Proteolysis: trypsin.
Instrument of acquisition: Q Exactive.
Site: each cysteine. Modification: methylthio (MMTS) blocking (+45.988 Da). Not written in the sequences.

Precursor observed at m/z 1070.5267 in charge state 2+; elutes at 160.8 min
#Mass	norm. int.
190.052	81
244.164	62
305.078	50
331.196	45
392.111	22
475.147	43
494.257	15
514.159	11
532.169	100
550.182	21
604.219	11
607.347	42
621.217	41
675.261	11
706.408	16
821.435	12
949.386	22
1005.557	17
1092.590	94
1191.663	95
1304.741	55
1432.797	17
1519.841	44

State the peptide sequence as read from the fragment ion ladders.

At charge 2+, a precursor m/z of 1070.5267 gives a neutral mass of 2139.039 Da.

y ions, from the C-terminus, starting at water plus a proton (19.018):
y2 244.164: +225.146 = possibly K + P
y3 331.196: +87.032 = S
y4 494.257: +163.061 = Y
y5 607.347: +113.090 = L/I
y6 706.408: +99.061 = V
y7 821.435: +115.027 = D
y9 1005.557: +184.122 = possibly A + L/I
y10 1092.590: +87.033 = S
y11 1191.663: +99.073 = V
y12 1304.741: +113.078 = L/I
y13 1432.797: +128.056 = Q
y14 1519.841: +87.044 = S
Gap from the last y ion to MH+: 620.21 = unidentified residues

b ions: N-terminus first, starting mass one proton (1.007):
b1 190.052: +189.045 = M(+15.99) with the terminal +42.01
b2 305.078: +115.026 = D
b3 392.111: +87.033 = S
b5 550.182: +158.071 = possibly A + S, or G + T
b6 621.217: +71.035 = A
b? 949.386: +328.169 = unidentified residues

The steps fix [Acetyl]-M[Oxidation]DS{158.071}ASQLVS{184.122}DVLYS{225.146}, where a mass stands for residues that they leave open. Leu and Ile weigh the same, so both are written L.

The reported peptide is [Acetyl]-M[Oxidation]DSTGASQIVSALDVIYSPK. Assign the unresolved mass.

The gap of 158.071 is TG, calculated 158.069.
The gap of 184.122 is AL, calculated 184.121.
The gap of 225.146 is PK, calculated 225.148.
Peptide mass: 2139.041 Da (calculated).

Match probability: 99%
Ions assigned: 190.052 = b1 | 244.164 = y2 | 305.078 = b2 | 331.196 = y3 | 392.111 = b3 | 475.147 = b4-H2O | 494.257 = y4 | 532.169 = b5-H2O | 550.182 = b5 | 607.347 = y5 | 621.217 = b6 | 706.408 = y6 | 821.435 = y7 | 949.386 = b9 | 1005.557 = y9 | 1092.590 = y10 | 1191.663 = y11 | 1304.741 = y12 | 1432.797 = y13 | 1519.841 = y14